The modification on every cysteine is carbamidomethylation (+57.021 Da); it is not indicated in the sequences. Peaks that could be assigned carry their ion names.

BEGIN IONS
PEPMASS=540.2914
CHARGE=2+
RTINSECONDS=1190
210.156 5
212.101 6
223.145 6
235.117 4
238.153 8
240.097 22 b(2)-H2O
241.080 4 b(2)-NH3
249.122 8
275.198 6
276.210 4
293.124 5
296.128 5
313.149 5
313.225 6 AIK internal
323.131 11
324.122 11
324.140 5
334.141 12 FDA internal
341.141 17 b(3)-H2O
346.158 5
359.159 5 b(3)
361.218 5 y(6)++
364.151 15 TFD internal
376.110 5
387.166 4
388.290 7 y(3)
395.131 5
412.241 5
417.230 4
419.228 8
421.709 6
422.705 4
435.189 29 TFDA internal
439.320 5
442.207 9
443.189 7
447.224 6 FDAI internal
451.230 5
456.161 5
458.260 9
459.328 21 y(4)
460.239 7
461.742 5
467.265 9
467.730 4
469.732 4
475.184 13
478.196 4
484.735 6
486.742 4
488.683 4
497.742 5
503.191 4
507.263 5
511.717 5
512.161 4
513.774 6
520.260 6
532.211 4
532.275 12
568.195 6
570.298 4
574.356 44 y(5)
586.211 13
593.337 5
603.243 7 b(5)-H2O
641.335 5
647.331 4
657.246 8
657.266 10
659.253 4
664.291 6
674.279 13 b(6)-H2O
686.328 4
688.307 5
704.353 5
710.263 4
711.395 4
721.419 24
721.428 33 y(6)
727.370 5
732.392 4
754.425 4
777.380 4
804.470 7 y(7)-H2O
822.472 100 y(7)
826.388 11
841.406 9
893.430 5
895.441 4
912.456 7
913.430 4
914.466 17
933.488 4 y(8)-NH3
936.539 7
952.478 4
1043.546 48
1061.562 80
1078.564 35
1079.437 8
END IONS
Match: EQTFDAIKK (0.99)
Mass error: +2.2 ppm
Bond coverage: 5 of 8
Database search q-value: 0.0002
Protein: Aminobenzoyl-glutamate utilization protein B (CCNA_01625, A0A0H3C7W5)
Residues: 295-303
Measured neutral mass: 1078.568 Da

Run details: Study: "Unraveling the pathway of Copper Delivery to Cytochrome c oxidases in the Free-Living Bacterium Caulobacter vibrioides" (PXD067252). Derived from Caulobacter vibrioides NA1000. Sample conditions: strain: NA1000; material: whole cells. Proteolysis: trypsin. Acquired on timsTOF Pro.